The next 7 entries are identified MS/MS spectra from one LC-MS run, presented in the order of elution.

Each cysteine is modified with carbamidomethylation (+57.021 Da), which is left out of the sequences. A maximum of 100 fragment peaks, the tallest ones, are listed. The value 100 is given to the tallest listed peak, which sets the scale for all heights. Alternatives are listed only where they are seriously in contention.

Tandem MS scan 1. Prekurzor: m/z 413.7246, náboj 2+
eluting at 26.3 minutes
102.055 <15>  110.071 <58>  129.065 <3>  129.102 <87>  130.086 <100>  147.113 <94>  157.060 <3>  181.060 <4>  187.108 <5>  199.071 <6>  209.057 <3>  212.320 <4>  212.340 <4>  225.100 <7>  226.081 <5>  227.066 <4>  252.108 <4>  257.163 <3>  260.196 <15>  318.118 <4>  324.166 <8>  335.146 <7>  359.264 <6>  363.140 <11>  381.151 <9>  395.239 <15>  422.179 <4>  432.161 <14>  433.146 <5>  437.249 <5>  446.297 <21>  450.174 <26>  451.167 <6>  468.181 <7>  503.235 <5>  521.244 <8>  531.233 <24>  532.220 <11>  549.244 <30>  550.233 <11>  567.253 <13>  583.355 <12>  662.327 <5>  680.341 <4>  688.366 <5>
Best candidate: ENHSVIK, probability 0.99
Modified residues: none
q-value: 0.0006
Protein: UDP-glucose:glycoprotein glucosyltransferase 2 (UGGT2, Q9NYU1)
Protein positions: 949-955
Assigned peaks: y1-NH3 at 130.086; y1 at 147.113; y1-H2O at 129.102; Imm-H at 110.071; b5-H2O at 549.244; b4-H2O at 450.174; y4 at 446.297; a1 at 102.055; y2 at 260.196; b5 at 567.253; y5 at 583.355; b3-H2O at 363.140; b5-NH3 at 550.233; b3 at 381.151; int. HSV at 324.166; b4 at 468.181; int. HS at 225.100; y3 at 359.264; b6-H2O at 662.327; int. SV at 187.108; b2-H2O at 226.081; int. HSVI at 437.249; b6 at 680.341; b2-NH3 at 227.066; int. NH at 252.108

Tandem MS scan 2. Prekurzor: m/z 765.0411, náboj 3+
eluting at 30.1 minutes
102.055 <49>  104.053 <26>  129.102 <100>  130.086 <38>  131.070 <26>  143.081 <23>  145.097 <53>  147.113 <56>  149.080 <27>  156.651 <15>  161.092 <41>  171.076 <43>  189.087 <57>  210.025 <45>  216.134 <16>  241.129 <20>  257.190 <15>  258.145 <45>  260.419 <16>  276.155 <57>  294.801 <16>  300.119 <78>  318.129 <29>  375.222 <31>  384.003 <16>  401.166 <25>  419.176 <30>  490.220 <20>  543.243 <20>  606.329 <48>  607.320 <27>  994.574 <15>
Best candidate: TSETAAKGVNTGGREPNTM(ox)VEK, probability 0.90
Modified residues: oxidation on M19
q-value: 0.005
Protein: Transport and Golgi organization protein 1 homolog (MIA3, Q5JRA6)
Protein positions: 791-812
Assigned peaks: y1-H2O at 129.102; b3-H2O at 300.119; y2 at 276.155; b2 at 189.087; y1 at 147.113; Imm-E at 102.055; y2-H2O at 258.145; b2-H2O at 171.076; a2 at 161.092; y1-NH3 at 130.086; y3 at 375.222; b4 at 419.176; b3 at 318.129; Imm-M at 104.053; b4-H2O at 401.166; int. AA at 143.081; b6-H2O at 543.243

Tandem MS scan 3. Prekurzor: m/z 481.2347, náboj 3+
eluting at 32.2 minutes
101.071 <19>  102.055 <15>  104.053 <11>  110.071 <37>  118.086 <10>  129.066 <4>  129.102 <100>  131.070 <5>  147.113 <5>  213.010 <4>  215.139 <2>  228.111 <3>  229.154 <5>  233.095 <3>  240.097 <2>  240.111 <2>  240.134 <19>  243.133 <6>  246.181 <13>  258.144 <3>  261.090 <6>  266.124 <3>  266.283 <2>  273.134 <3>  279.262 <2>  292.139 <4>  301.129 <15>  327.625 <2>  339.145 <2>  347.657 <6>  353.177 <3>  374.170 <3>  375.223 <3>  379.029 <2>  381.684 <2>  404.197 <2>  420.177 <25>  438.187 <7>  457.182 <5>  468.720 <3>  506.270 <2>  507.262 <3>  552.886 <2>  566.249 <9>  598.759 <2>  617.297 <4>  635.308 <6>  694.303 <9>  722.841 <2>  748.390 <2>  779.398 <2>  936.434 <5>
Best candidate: HYHQQIEMEKV, probability 0.99
Modified residues: none
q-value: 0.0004
Protein: Sushi domain-containing protein 5 (SUSD5, O60279)
Protein positions: 619-629
Assigned peaks: Imm-H at 110.071; b3-H2O at 420.177; Imm-Q at 101.071; int. EK-H2O at 240.134; b2 at 301.129; Imm-E at 102.055; y2 at 246.181; Imm-M at 104.053; y1 at 118.086; b5 at 694.303; b4 at 566.249; b3 at 438.187; int. IE at 243.133; int. EM at 261.090; y5 at 635.308; b5^2 at 347.657; b7 at 936.434; y2-NH3 at 229.154; y5-H2O at 617.297; a2 at 273.134; int. EK at 258.144; b7^2 at 468.720; int. EM-CO at 233.095; int. HQ at 266.124; y3 at 375.223; y6 at 748.390; int. IE-CO at 215.139; b9^2 at 598.759; y4 at 506.270; b5-NH3^2 at 339.145; b6^2 at 404.197

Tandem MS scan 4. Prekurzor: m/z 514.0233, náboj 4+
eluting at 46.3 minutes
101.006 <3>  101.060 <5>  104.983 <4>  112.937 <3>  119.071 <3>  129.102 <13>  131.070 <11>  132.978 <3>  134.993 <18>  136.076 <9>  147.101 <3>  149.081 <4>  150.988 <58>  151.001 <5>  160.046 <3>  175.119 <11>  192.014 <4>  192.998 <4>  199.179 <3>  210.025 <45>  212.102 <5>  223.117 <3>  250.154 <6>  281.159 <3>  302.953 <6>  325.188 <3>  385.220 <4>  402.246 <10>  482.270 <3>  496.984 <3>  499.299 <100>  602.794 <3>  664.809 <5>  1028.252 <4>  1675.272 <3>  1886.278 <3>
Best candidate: KM(ox)TLDRSEYTSLIPNLR, probability 0.90
Modified residues: oxidation on M2
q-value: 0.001
Protein: Low-density lipoprotein receptor (LDLR, P01130)
Protein positions: 411-427
Assigned peaks: y4 at 499.299; y1 at 175.119; y3 at 402.246; Imm-Y at 136.076; y4^2 at 250.154; b11^2 at 664.809; y3-NH3 at 385.220; y4-NH3 at 482.270; int. IPN at 325.188

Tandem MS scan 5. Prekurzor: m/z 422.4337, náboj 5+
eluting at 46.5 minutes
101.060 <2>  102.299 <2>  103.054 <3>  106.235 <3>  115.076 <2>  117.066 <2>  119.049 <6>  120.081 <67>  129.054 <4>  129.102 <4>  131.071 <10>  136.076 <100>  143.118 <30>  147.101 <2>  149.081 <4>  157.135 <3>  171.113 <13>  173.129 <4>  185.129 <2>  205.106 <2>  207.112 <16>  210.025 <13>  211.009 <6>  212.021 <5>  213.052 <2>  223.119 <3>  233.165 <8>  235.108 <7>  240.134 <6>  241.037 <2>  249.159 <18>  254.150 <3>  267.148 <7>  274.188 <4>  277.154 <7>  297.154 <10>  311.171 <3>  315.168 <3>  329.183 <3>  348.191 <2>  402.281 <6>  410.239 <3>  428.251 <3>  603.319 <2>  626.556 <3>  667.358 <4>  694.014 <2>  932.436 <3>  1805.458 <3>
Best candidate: AVGSIAYLFFTNRHEVRK, probability 0.90
Modified residues: none
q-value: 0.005
Protein: Low-density lipoprotein receptor (LDLR, P01130)
Protein positions: 394-411
Assigned peaks: Imm-Y at 136.076; Imm-F at 120.081; a2 at 143.118; int. YL-CO at 249.159; int. AY-CO at 207.112; b2 at 171.113; b4-H2O at 297.154; int. AY at 235.108; int. YL at 277.154; y3 at 402.281; y1-H2O at 129.102; y10^2 at 667.358; b5-H2O at 410.239; b4 at 315.168; int. GSIA at 329.183; b5 at 428.251; int. IA-CO at 157.135; int. IAY at 348.191; int. IA at 185.129

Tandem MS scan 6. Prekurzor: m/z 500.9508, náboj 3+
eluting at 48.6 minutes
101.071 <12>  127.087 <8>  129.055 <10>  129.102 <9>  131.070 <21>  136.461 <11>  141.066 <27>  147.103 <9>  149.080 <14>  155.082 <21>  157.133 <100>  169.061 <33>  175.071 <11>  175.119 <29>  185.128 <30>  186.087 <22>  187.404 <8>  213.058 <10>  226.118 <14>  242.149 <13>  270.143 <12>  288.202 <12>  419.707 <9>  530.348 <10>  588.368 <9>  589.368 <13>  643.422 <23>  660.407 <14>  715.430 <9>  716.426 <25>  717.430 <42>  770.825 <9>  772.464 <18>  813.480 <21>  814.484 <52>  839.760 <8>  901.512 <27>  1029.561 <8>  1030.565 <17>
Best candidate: ALSSLQEELNKLR, probability 0.99
Modified residues: none
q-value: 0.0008
Protein: Cell cycle progression protein 1 (CCPG1, Q9ULG6)
Protein positions: 320-332
Assigned peaks: a2 at 157.133; b2 at 185.128; y1 at 175.119; y7 at 901.512; y5 at 643.422; y6 at 772.464; Imm-Q at 101.071; y2 at 288.202; y4 at 530.348; y8 at 1029.561

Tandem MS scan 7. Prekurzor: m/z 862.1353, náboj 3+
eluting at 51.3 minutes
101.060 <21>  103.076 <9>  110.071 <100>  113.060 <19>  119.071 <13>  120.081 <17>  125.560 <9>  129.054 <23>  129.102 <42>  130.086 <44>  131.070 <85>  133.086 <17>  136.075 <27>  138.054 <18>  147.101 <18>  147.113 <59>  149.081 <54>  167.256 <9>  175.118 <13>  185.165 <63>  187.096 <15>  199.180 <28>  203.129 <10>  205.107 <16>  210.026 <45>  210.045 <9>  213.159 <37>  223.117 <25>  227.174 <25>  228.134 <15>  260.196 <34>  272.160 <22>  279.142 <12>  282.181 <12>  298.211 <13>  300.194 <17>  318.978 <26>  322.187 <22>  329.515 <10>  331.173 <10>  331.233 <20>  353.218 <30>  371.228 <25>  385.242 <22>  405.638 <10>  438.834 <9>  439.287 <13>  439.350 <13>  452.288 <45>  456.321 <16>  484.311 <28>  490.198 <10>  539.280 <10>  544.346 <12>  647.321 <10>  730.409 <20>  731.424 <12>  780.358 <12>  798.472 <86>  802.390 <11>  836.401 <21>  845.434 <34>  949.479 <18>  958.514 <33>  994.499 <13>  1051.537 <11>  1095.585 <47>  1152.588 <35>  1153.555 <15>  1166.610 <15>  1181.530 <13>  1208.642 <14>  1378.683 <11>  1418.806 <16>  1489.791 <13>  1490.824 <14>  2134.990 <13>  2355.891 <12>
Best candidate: VLSALIGHTNCPLIHLDGENVAIK, probability 0.99
Modified residues: only the fixed ones
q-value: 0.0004
Protein: Leukemia inhibitory factor receptor (LIFR, P42702)
Protein positions: 277-300
Assigned peaks: Imm-H at 110.071; a2 at 185.165; y1 at 147.113; y10 at 1095.585; y1-NH3 at 130.086; y1-H2O at 129.102; b2 at 213.159; y8 at 845.434; y2 at 260.196; y9 at 958.514; b4-H2O at 353.218; b5 at 484.311; b4 at 371.228; int. LSAL at 385.242; int. LSA at 272.160; y3 at 331.233; y7 at 730.409; b3 at 300.194; a5 at 456.321; y13 at 1418.806; b11 at 1166.610; y11 at 1208.642; int. ALI at 298.211; y18^2 at 994.499; b14 at 1489.791; b3-H2O at 282.181; y5 at 544.346; y10-H2O^2 at 539.280

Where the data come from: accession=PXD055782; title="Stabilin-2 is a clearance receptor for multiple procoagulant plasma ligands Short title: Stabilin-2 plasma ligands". The sample is from Homo sapiens. Experimental condition: material: cultured cells incubated with human plasma; treatment: human plasma and biotin (TurboID proximity labeling); extract: streptavidin pull-down of biotinylated proteins. Enzyme: trypsin. Data were collected with HCD fragmentation on Q Exactive.